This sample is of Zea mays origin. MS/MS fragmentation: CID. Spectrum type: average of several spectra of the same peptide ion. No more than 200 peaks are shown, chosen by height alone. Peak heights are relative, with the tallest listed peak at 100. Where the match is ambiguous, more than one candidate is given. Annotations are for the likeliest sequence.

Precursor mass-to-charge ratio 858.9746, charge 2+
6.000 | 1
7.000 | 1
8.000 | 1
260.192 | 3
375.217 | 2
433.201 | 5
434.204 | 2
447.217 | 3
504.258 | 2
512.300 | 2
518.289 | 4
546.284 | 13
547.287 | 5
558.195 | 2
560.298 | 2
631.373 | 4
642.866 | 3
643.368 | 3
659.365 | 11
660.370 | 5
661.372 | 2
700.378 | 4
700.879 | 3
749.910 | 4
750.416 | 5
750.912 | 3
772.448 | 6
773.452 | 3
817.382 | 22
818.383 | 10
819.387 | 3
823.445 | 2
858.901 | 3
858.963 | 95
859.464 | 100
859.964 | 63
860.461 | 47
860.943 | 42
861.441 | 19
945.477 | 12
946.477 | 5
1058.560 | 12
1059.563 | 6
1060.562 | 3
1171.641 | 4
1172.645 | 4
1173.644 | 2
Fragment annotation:
260.192	y(2)
375.217	y(3)
433.201	b(4)
434.204	b(4) M+1
504.258	y(4)
518.289	a(5)
546.284	b(5)
547.287	b(5) M+1
558.195	internal-PSEED
631.373	a(6)
642.866	y(11)++
643.368	y(11)++ M+1
659.365	b(6)
660.370	b(6) M+1
661.372	b(6) M+2
700.378	y(12)++
700.879	y(12)++ M+1
749.910	y(13)++
750.416	y(13)++ M+1
750.912	y(13)++ M+2
772.448	b(7)
773.452	b(7) M+1
817.382	y(7)
818.383	y(7) M+1
819.387	y(7) M+2
823.445	y(14)++
858.963	p++
859.464	p++ M+1
859.964	p++ M+2
860.461	p++ M+3
945.477	y(8)
946.477	y(8) M+1
1058.560	y(9)
1059.563	y(9) M+1
1060.562	y(9) M+2
1171.641	y(10)
1172.645	y(10) M+1
1173.644	y(10) M+2
Putative peptide: AFVDLILKPSEEDLK, 0.99
Modifications: none; Formula: C79H129N17O25; Monoisotopic mass: 1715.9346 Da; Backbone bonds with an ion: 11 of 14; Stretches of unproven order: P9-E11, L14-K15